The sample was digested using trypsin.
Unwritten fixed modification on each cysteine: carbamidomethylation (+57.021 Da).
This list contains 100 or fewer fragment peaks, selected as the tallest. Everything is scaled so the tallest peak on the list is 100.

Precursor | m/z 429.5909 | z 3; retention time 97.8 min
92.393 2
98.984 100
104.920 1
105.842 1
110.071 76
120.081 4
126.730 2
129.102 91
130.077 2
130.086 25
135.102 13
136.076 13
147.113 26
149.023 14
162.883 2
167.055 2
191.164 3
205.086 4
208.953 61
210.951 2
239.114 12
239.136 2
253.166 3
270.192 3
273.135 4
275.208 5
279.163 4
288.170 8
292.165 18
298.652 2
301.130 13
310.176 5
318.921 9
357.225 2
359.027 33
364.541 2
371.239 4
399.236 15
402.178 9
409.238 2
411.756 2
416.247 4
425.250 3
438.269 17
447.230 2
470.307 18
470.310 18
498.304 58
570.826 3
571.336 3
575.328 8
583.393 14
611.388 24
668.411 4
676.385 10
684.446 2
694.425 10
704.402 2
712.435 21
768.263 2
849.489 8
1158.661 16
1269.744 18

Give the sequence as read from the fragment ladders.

Precursor neutral mass is 1285.751 Da (m/z 429.5909, charge state 3+).

Stepping through the y ions from the C-terminus, beginning from water plus a proton (19.018):
y1 147.113: +128.095 = K
y2 275.208: +128.095 = K
y3 438.269: +163.061 = Y
y4 575.328: +137.059 = H
y5 676.385: +101.057 = T
What is left from the last y ion to MH+: 610.37 = a gap of unknown composition

The b series is read from the N-terminus and starts from a proton (1.007):
b2 270.192: +269.185 = tentatively L/I + R, order unknown
b3 399.236: +129.044 = E
b4 498.304: +99.068 = V
b5 611.388: +113.084 = L/I
b6 712.435: +101.047 = T
b7 849.489: +137.054 = H
MH+ - H2O - last b ion: 419.26 = a gap of unknown composition

From these steps alone: (269.185 Da)EVLTHYKK. L stands for leucine or isoleucine, which have the same mass.

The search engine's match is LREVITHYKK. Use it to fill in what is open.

269.185: LR, 269.185 by calculation
The peptide's calculated mass is 1285.751 Da.

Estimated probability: 99%
Peaks accounted for:
147.113,y1
275.208,y2
438.269,y3
575.328,y4
288.170,y4++
676.385,y5
270.192,b2
399.236,b3
498.304,b4
611.388,b5
712.435,b6
849.489,b7
425.250,b7++
570.826,b9++
129.102,y1-H2O
130.086,y1-NH3
253.166,b2-NH3
694.425,b6-H2O
416.247,b7-H2O++
371.239,a3
470.310,a4
583.393,a5
402.178,int(THY)
110.071,Imm-H
136.076,Imm-Y